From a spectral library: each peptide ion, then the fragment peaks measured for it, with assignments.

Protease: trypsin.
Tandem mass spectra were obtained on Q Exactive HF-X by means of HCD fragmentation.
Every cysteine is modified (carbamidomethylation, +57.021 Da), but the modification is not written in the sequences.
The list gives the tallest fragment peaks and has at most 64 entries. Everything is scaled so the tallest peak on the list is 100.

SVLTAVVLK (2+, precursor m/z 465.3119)
```text
{832.514, 3}
{815.436, 5}
{759.473, 19}
{758.485, 5}
{744.425, 5}
{743.516, 42} y7
{725.502, 3} y7-H2O
{718.382, 8}
{688.435, 5}
{670.368, 7}
{647.333, 5}
{631.344, 24}
{630.430, 20} y6
{630.342, 9}
{573.409, 4}
{573.317, 2}
{534.364, 3}
{534.256, 3}
{529.378, 11} y5
{500.281, 4}
{484.320, 7}
{458.341, 4} y4
{456.327, 3}
{408.222, 15}
{387.194, 2}
{385.250, 9} int. VLTA
{373.287, 4}
{372.720, 3}
{371.234, 6} int. TAVV
{359.270, 8} y3
{357.254, 3}
{335.689, 9}
{316.181, 10}
{315.678, 5}
{300.197, 3} b3
{282.185, 14} b3-H2O
{272.164, 4} int. TAV
{268.170, 3}
{265.158, 14}
{262.121, 2}
{260.201, 11} y2
{233.168, 3}
{215.142, 5} int. LT
{201.126, 8}
{197.132, 2} int. LT-H2O
{187.147, 5} int. LT-CO
{187.111, 39} b2
{185.168, 3}
{185.131, 18}
{183.152, 2}
{183.116, 3}
{175.122, 4}
{171.115, 14} int. AV
{169.100, 5} b2-H2O
{166.089, 4}
{159.115, 100} a2
{157.136, 19}
{147.115, 9} y1
{143.120, 52} int. AV-CO
{141.104, 4}
{130.088, 4} y1-NH3
{129.104, 5} y1-H2O
{120.083, 11}
{114.093, 4}
```
Certainty: 99%